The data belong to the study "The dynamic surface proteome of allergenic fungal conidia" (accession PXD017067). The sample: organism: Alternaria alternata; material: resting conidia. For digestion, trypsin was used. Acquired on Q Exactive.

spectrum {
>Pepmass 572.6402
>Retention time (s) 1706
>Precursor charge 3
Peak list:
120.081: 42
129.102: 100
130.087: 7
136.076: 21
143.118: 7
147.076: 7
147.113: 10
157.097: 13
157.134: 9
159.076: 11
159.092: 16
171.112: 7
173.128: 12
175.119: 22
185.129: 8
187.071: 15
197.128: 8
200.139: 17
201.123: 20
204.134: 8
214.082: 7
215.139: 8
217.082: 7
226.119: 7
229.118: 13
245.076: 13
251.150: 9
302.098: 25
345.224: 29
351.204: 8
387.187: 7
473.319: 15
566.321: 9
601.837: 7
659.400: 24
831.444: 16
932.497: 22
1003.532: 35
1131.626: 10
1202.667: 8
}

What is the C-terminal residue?
Arginine (R)

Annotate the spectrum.
129.10 a2
143.12 int. GL-CO
157.10 b2
157.13 int. IA-CO
159.08 int. TG
159.09 imm(W)
171.11 int. GL
175.12 y1
185.13 int. IA
187.07 int. GE
200.14 int. AK
201.12 int. DI-CO
217.08 int. ED-CO
229.12 int. DI
245.08 int. ED
302.10 int. GED
345.22 y3
473.32 y4
566.32 y10^2
601.84 y11^2
659.40 y5
831.44 y7
932.50 y8
1003.53 y9
1131.63 y10
1202.67 y11

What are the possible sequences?
VGEDIAKATGDWKGLR (confident, 99%)

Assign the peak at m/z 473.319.
At m/z 473.319: y4, corresponding to the last 4 residues (KGLR), charge 1+.

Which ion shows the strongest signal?
m/z 129.102 is identified as a2, representing the first 2 residues (VG), charge 1+, minus CO.